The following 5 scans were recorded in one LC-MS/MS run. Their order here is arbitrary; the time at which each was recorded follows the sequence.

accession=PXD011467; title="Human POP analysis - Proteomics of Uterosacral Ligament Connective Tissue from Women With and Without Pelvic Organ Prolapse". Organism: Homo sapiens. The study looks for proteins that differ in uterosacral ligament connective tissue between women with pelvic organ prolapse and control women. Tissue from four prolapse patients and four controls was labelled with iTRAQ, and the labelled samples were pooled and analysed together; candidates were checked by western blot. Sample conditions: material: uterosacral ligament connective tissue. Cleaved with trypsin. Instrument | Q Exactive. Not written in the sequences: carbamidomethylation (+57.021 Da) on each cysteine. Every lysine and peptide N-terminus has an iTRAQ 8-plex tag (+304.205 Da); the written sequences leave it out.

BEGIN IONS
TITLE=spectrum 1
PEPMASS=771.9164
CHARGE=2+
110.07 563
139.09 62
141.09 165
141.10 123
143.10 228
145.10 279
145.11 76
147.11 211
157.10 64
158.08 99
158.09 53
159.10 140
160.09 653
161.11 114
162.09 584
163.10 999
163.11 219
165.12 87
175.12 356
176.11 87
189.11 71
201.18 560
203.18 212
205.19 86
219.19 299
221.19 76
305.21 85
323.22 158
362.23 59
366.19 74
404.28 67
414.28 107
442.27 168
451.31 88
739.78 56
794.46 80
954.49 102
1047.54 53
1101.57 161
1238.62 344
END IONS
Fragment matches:
175.12 y1 +R
794.46 y8
954.49 y9 +C
1101.57 y10 +F
442.27 b1 +H
1047.54 b7
158.09 y1-17
366.19 y3-17
414.28 a1
110.07 H immonium
Sequence: HFCGGALIHAR
Reliability: high, 99%
Elution time: 33.4 minutes

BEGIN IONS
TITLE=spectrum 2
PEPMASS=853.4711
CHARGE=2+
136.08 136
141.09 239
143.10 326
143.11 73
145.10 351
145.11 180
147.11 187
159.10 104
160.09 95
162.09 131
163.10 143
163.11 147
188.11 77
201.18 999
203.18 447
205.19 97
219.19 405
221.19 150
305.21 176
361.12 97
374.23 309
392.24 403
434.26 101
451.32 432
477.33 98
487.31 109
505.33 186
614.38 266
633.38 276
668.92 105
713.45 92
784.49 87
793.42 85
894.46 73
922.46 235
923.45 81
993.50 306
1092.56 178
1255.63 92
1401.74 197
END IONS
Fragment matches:
451.32 y1 +K
614.38 y2 +Y
713.45 y3 +V
784.49 y4 +A
392.24 b1 +S
505.33 b2 +L
633.38 b3 +Q
793.42 b4 +C
922.46 b5 +E
993.50 b6 +A
1092.56 b7 +V
1255.63 b8 +Y
487.31 b2-18
477.33 a2
894.46 a5
361.12 internal CEA
136.08 Y immonium
Sequence: SLQCEAVYK
Reliability: high, 99%
Elution time: 31.2 minutes

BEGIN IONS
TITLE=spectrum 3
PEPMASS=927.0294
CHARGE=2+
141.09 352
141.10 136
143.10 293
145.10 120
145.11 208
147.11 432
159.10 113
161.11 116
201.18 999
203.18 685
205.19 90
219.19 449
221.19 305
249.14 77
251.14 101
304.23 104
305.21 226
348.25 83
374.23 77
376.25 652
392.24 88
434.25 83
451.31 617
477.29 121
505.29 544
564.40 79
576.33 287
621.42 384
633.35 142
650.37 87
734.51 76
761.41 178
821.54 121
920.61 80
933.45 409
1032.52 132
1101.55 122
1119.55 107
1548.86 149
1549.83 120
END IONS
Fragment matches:
451.31 y1 +K
564.40 y2 +I
621.42 y3 +G
734.51 y4 +I
821.54 y5 +S
920.61 y6 +V
376.25 b1 +A
505.29 b2 +E
576.33 b3 +A
633.35 b4 +G
761.41 b5 +Q
933.45 b7 +GD
1032.52 b8 +V
1119.55 b9 +S
1101.55 b9-18
348.25 a1
477.29 a2
Sequence: AEAGQGDVSIGIK
Reliability: high, 99%
Elution time: 35.4 minutes

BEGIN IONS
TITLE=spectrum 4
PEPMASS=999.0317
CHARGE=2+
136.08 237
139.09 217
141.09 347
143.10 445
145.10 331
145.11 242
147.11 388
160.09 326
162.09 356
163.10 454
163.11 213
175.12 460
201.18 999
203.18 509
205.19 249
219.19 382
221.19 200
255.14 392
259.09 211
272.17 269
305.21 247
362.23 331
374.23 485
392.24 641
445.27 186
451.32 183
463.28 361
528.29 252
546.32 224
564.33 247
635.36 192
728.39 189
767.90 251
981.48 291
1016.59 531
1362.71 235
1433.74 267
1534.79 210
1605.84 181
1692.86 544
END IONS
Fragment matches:
175.12 y1 +R
272.17 y2 +P
528.29 y5 +AGQ
1016.59 y9
1362.71 y13
1433.74 y14 +A
1534.79 y15 +T
767.90 y15^2+
1605.84 y16 +A
392.24 b1 +S
463.28 b2 +A
564.33 b3 +T
635.36 b4 +A
981.48 b8
255.14 y2-17
445.27 b2-18
546.32 b3-18
136.08 Y immonium
305.21 intact tag
Sequence: SATASSGDVLYIAGQPR
Reliability: high, 99%
Elution time: 44.0 minutes

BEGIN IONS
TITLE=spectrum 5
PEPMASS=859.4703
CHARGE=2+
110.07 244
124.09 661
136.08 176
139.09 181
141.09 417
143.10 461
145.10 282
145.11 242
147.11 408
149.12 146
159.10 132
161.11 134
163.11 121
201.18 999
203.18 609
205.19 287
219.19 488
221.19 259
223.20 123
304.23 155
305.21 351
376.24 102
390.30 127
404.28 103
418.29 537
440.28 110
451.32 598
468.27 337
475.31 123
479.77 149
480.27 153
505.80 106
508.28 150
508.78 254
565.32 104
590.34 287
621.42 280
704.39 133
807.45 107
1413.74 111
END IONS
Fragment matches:
451.32 y1 +K
621.42 y3 +GL
418.29 b1 +I
475.31 b2 +G
590.34 b3 +N(deam)
704.39 b4 +N
390.30 a1
305.21 intact tag
Sequence: IGN(deam)NFMDGLK
Reliability: high, 98%
Elution time: 54.3 minutes